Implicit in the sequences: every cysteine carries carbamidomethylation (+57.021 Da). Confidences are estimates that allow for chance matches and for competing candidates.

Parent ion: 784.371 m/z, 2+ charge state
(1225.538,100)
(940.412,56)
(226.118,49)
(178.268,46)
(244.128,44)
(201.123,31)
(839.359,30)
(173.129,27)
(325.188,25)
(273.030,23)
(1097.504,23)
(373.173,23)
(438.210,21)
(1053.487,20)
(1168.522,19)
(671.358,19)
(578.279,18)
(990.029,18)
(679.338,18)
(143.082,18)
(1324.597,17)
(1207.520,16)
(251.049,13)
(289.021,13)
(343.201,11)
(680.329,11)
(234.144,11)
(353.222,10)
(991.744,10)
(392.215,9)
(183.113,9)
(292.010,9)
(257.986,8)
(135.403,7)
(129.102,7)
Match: [Carbamyl]-VTVGDITCTGEGTSK (75%)
Measured neutral mass: 1566.727 Da
Peak identities:
234.144  y2+
392.215  y4+
578.279  y6+
679.338  y7+
839.359  y8+
940.412  y9+
1053.487  y10+
1168.522  y11+
1225.538  y12+
1324.597  y13+
143.082  b1+
244.128  b2+
343.201  b3+
129.102  y1-H2O+
1207.520  y12-H2O+
226.118  b2-H2O+
325.188  b3-H2O+
173.129  int. TV-CO
183.113  int. TV-H2O
201.123  int. TV
373.173  int. TVGD

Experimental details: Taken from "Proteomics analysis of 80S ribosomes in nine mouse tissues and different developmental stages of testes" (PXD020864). The sample material stems from Mus musculus. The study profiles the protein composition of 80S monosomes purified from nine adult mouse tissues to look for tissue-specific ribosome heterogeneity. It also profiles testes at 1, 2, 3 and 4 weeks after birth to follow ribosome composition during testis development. Conditions of this sample: material: testis; time: adult; extract: 80S ribosome (monosome) proteins. Cleavage enzyme: trypsin. Instrument and fragmentation method: Orbitrap Fusion Lumos, HCD.